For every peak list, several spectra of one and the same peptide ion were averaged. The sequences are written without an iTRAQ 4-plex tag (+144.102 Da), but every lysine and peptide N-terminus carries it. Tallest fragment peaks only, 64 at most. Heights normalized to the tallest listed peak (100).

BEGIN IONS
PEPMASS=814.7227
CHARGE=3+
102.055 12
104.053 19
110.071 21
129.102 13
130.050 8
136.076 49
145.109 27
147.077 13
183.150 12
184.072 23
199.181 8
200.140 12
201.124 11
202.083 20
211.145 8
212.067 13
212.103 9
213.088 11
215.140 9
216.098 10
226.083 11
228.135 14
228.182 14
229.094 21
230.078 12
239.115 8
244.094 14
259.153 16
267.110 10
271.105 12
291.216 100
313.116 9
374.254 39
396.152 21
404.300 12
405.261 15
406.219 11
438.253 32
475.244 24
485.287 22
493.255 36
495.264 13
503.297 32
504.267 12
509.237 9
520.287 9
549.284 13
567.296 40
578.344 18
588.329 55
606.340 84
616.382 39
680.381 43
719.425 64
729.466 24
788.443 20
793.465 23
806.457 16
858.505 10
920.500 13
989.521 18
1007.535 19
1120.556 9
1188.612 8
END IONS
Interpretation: NFSLISNSMTS[+79.9663]NELLEM[+15.9949]K
Chance of being right: 60%
Lower-ranked matches: NFSLISNSMT[+79.9663]SNELLEM[+15.9949]K, probability 30%; NFSLISNS[+79.9663]MTSNELLEM[+15.9949]K, probability 5%
The doubt is over which residue is modified.
Source protein: Multidrug resistance protein 1 (PF3D7_0523000, Q7K6A5) | Species: Plasmodium falciparum
Fragment matches (best match): E immonium 102.055, M immonium 104.053, tag ion 145.109, internal-SN-H2O 184.072, internal-SL 201.124, internal-SN 202.083, internal-NE-CO 216.098, internal-NE-H2O 226.083, internal-NE 244.094, b1 259.153, y1 291.216, y2-CH4SO 374.254, b2 406.219, y2 438.253, b3-H2O 475.244, b3 493.255, y3-CH4SO 503.297, y3-H2O 549.284, y3 567.296, a4 578.344, b4-H2O 588.329, b4 606.340, y4-CH4SO 616.382, y4 680.381, b5 719.425, y5-CH4SO 729.466, b6-H2O 788.443, y5 793.465, b6 806.457, y6-CH4SO 858.505, b7 920.500, b8-H2O 989.521, b8 1007.535, b9-H2O 1120.556

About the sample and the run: Source species: Plasmodium falciparum. Fragmentation was done with HCD.